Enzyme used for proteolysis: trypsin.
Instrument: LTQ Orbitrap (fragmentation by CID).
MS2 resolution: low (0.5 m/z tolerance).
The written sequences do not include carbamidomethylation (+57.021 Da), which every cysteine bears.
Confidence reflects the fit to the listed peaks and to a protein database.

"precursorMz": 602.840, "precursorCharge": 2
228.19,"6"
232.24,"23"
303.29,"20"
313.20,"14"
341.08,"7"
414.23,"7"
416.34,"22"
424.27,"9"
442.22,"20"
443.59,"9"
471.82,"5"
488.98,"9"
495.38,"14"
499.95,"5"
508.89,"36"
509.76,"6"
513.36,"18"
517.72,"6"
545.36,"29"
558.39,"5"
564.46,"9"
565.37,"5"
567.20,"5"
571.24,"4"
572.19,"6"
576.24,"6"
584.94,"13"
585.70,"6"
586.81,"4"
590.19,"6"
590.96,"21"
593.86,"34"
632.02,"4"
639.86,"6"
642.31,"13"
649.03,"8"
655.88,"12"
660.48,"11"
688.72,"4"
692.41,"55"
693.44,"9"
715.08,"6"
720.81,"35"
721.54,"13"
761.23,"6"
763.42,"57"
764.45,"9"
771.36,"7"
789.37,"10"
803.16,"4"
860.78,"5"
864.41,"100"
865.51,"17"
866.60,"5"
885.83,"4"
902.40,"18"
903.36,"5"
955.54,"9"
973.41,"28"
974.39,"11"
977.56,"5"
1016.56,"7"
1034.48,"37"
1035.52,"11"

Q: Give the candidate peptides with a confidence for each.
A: {"AVGLTAFELAGR": "high"}

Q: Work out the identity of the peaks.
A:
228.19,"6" b3
232.24,"23" y2
303.29,"20" y3
313.20,"14" a4
341.08,"7" b4
414.23,"7" a5
416.34,"22" y4
424.27,"9" b5-H2O
442.22,"20" b5
443.59,"9" none
471.82,"5" none
488.98,"9" none
495.38,"14" b6-H2O
499.95,"5" none
508.89,"36" y10-H2O^2+
509.76,"6" none
513.36,"18" b6
517.72,"6" none
545.36,"29" y5
558.39,"5" none
564.46,"9" none
565.37,"5" none
567.20,"5" none
571.24,"4" none
572.19,"6" none
576.24,"6" none
584.94,"13" none
585.70,"6" none
586.81,"4" none
590.19,"6" none
590.96,"21" none
593.86,"34" p-H2O^2+
632.02,"4" none
639.86,"6" none
642.31,"13" b7-H2O
649.03,"8" none
655.88,"12" none
660.48,"11" b7
688.72,"4" none
692.41,"55" y6
693.44,"9" y6 isotope
715.08,"6" none
720.81,"35" none
721.54,"13" none
761.23,"6" none
763.42,"57" y7
764.45,"9" y7 isotope
771.36,"7" b8-H2O
789.37,"10" b8
803.16,"4" none
860.78,"5" none
864.41,"100" y8
865.51,"17" y8 isotope
866.60,"5" none
885.83,"4" none
902.40,"18" b9
903.36,"5" b9 isotope
955.54,"9" b10-H2O
973.41,"28" b10
974.39,"11" b10 isotope
977.56,"5" y9
1016.56,"7" y10-H2O
1034.48,"37" y10
1035.52,"11" y10 isotope

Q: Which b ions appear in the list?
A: b3, b4, b5, b6, b7, b8, b9 and b10.

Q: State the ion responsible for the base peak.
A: What appears at m/z 864.41 is y8, namely the last 8 residues (TAFELAGR), charge 1+.

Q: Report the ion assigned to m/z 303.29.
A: m/z 303.29: y3, the last 3 residues (AGR), charge 1+.

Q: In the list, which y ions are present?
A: y2, y3, y4, y5, y6, y7, y8, y9 and y10.